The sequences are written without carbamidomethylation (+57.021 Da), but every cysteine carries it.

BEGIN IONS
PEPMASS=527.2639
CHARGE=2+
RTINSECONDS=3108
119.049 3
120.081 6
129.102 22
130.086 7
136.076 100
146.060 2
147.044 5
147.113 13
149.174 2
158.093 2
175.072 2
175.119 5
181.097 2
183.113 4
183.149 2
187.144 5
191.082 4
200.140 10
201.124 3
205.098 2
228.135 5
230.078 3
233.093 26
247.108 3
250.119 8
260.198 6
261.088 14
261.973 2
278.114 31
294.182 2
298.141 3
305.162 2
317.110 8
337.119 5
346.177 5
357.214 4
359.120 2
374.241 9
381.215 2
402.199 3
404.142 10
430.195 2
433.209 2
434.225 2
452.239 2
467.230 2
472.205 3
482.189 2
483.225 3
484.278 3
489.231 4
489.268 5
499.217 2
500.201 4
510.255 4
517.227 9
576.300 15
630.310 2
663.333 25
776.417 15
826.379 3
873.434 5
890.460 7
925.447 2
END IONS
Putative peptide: YNLSSDNIK (confidence 0.99)
PTMs: none; Monoisotopic mass: 1052.5138 Da; Error: -0.6 ppm; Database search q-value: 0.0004; Residues whose order the peaks leave open: none
Assigned peaks:
  129.102 y1-H2O
  130.086 y1-NH3
  136.076 immonium Y
  147.113 y1
  175.072 internal SS
  183.113 internal LS-H2O
  200.140 internal NL-CO
  201.124 internal LS
  228.135 internal NL
  230.078 internal DN
  250.119 a2
  260.198 y2
  261.088 b2-NH3
  278.114 b2
  317.110 internal SDN
  357.214 y3-NH3
  374.241 y3
  402.199 internal NLSS
  404.142 internal SSDN
  430.195 internal SDNI
  489.268 y4
  576.300 y5
  663.333 y6
  776.417 y7
  873.434 y8-NH3
  890.460 y8

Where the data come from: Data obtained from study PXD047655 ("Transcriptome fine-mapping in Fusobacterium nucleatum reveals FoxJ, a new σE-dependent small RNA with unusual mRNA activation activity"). Biological source: Fusobacterium nucleatum subsp. nucleatum ATCC 23726. Sample conditions: strain: ATCC 23726; material: cells; genome: NZ_CP028109.1. Peptides were produced with trypsin as the protease. Fragmentation by HCD; spectra measured on Orbitrap Fusion.